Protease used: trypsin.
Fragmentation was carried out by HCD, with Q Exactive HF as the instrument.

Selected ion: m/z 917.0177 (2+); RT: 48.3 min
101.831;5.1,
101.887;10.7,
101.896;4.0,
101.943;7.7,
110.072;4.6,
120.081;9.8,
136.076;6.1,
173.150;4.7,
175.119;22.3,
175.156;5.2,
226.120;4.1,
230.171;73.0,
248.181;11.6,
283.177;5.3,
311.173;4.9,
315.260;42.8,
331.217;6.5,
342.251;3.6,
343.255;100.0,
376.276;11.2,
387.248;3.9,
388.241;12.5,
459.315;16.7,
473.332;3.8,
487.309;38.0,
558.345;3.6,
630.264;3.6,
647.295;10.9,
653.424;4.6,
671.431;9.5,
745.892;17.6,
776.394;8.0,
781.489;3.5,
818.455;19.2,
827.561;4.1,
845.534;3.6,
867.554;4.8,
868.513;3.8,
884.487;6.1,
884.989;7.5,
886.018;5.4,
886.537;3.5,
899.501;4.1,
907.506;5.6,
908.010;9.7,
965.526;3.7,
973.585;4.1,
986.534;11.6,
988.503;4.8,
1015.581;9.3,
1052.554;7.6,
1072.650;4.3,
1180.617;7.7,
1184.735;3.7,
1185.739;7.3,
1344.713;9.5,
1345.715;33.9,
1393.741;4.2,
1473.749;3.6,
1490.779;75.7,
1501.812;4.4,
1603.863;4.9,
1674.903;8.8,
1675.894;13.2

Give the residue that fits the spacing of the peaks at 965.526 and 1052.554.
With a residue mass of 87.032, serine (S) matches the gap of 87.028.

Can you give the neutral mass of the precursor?
1832.021 Da, the result of (m/z minus 1.00728) times 2.

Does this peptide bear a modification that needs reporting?
Yes, modified as follows: a TMT 6/10/11-plex tag on the N-terminus.

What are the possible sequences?
(tmt)-LPGGVQSFPQFSALR (99%)

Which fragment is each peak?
{"imm F": 120.081, "y1": 175.119, "int PQ": 226.120, "intact tag": 230.171, "int PGGV": 311.173, "a1": 315.260, "b1": 343.255, "b5": 653.424, "y14(2+)": 745.892, "b6": 781.489, "y7": 818.455, "b7": 868.513, "precursor-H2O(2+)": 908.010, "y8": 965.526, "b8": 1015.581, "y9": 1052.554, "y10": 1180.617, "y13": 1393.741, "y14-NH3": 1473.749, "y14": 1490.779}

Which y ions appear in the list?
y1, y7, y8, y9, y10, y13 and y14.

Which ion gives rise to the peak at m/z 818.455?
That peak, m/z 818.455, is y7: the last 7 residues (PQFSALR), charge 1+.

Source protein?
E3 ubiquitin-protein ligase HUWE1 (Huwe1, P51593), residues 1302 to 1316.

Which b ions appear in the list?
b1, b5, b6, b7 and b8.